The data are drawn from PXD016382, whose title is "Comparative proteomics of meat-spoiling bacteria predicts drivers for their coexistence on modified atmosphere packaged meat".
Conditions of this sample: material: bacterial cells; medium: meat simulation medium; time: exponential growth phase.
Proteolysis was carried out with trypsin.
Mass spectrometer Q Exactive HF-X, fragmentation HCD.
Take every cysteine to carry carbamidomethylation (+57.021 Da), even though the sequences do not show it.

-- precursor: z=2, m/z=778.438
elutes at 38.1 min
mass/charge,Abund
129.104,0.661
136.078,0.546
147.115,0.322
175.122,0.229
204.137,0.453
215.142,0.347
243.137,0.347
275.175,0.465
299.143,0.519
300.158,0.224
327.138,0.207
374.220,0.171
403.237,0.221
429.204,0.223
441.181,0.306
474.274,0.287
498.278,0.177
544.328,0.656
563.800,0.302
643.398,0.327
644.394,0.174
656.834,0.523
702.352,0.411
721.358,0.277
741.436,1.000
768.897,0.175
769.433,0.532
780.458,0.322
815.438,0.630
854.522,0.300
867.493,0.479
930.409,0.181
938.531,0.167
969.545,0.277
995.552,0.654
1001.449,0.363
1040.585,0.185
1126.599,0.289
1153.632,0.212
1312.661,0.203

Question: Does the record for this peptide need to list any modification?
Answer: Negative.

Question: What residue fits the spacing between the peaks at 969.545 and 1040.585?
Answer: The spacing comes out at 71.040. That corresponds to alanine (A), residue mass 71.037.

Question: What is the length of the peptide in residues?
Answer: The peptide has 17 residues.

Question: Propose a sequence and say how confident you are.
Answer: KGTGTAADIPGLAQAGK
Confidence: 99%

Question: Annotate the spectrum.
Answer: y1 at 147.115, y2 at 204.137, y3 at 275.175, y4 at 403.237, y5 at 474.274, y8 at 741.436, y9 at 854.522, y10 at 969.545, y11 at 1040.585, b8 at 702.352, b9 at 815.438, b13 at 1153.632, y1-H2O at 129.104, b6-H2O at 498.278, precursor-H2O²⁺ at 769.433, int(ADI) at 300.158